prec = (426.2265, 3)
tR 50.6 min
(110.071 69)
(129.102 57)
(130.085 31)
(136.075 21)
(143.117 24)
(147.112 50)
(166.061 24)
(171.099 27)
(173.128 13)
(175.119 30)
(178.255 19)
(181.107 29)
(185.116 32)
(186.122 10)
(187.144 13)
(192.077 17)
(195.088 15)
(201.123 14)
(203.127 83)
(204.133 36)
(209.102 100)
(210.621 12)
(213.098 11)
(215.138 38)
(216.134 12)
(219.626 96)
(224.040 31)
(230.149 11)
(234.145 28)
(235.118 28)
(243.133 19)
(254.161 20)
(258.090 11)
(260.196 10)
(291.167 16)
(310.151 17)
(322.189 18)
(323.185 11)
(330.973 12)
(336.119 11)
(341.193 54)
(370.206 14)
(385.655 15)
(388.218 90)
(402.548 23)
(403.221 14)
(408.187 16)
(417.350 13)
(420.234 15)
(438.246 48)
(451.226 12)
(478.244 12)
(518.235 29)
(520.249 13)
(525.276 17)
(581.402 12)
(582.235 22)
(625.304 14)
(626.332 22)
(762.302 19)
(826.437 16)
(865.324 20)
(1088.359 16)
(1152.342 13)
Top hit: AHLESLTHPGSK, 99%
PTMs: none | Elemental formula: C55H89N17O18 | Precursor error: +0.4 ppm | Backbone bonds with an ion: 11 of 11 | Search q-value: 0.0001 | Precursor neutral mass: 1275.658 Da | Residues whose order the peaks leave open: none
Fragment ions:
  209.10 b2
  388.22 y4
  110.07 immonium H
  129.10 y1-H2O
  147.11 y1
  130.09 y1-NH3
  181.11 a2
  234.15 y2
  402.55 y11(3+)
  626.33 y6
  322.19 b3
  525.28 y5
  291.17 y3
  826.44 y8
  370.21 y7(2+)
  520.25 b5-H2O
  478.24 y9(2+)
  216.13 y2-H2O
  451.23 b4

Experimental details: The enzyme used for digestion was trypsin. Fragmentation = HCD.